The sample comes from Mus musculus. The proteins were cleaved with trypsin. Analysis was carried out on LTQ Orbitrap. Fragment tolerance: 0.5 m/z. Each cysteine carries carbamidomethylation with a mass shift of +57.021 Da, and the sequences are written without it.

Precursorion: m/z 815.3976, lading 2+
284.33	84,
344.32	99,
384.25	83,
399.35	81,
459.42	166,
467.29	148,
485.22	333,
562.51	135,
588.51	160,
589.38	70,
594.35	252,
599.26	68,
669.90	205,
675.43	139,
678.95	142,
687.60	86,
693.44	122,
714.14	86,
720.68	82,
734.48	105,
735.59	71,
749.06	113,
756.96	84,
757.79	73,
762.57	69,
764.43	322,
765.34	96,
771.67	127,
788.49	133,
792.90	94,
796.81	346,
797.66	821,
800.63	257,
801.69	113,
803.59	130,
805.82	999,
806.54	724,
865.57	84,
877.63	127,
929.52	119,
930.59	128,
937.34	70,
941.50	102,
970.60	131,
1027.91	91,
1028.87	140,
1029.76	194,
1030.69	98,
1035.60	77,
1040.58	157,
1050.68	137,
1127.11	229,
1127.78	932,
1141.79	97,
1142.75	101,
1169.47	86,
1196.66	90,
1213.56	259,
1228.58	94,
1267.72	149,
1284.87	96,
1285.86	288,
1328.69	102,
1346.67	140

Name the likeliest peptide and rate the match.
DGTAGTPNLQLYDMK[+6.0201]
Reliability: high, 99%

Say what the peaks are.
- y2, 284.33
- b5-H2O, 384.25
- y3, 399.35
- b6-H2O, 485.22
- y4, 562.51
- y5, 675.43
- y12(2+), 678.95
- y6, 803.59
- parent-H2O(2+), 806.54
- b10-H2O, 937.34
- b11-H2O, 1050.68
- y9, 1127.78
- b12-H2O, 1213.56
- y10, 1228.58
- y11-H2O, 1267.72
- y11, 1285.86
- b13-H2O, 1328.69
- b13, 1346.67

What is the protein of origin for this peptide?
Eukaryotic translation initiation factor 2A (Eif2a, Q8BJW6), residues 101 to 115.

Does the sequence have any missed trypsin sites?
Zero.

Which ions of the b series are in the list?
b13.